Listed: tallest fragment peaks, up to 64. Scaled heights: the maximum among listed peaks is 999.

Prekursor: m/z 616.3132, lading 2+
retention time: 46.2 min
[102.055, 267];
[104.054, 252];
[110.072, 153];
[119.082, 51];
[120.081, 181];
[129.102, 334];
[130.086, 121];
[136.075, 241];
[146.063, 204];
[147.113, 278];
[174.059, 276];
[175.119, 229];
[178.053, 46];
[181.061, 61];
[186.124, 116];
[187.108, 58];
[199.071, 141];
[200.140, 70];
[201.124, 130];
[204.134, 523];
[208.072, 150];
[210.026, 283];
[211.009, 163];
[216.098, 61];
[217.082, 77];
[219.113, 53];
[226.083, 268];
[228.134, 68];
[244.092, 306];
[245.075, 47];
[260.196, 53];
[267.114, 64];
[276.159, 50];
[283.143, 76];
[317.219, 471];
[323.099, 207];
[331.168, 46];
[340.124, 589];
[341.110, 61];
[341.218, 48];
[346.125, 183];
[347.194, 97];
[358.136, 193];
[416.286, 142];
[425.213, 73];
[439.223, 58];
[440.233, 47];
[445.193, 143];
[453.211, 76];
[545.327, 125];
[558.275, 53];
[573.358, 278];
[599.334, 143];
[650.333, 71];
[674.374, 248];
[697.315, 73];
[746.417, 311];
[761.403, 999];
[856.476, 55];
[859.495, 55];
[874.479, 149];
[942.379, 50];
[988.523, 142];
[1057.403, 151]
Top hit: ENNLSEEVLGK, 0.99
Mods: none
Formula: C51H86N14O21
Precursor error: +2.2 ppm
Intensity explained: 59%
Bonds covered: 9 of 10
Taxon: Homo sapiens
Measured neutral mass: 1230.612 Da
Order not fixed by the main ion series: E1-N2
Fragment annotation:
a_1	102.055
y_1-H2O	129.102
y_1-NH3	130.086
y_1	147.113
y_2-H2O	186.124
y_2-NH3	187.108
internal-SE-H2O	199.071
internal-NL-CO	200.140
internal-LS	201.124
y_2	204.134
a_2	216.098
internal-SE	217.082
b_2-H2O	226.083
internal-NL	228.134
b_2	244.092
y_3	317.219
b_3-H2O	340.124
b_3-NH3	341.110
internal-SEE	346.125
b_3	358.136
y_4	416.286
internal-SEEV	445.193
b_4-H2O	453.211
y_5	545.327
y_6	674.374
y_7	761.403
y_8-H2O	856.476
y_8	874.479
y_9	988.523

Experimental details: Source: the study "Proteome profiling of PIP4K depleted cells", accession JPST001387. Taxonomy: Homo sapiens. Recorded for this sample: strain: U2OS; material: cells. Protein cleavage by trypsin. Instrument | Q Exactive.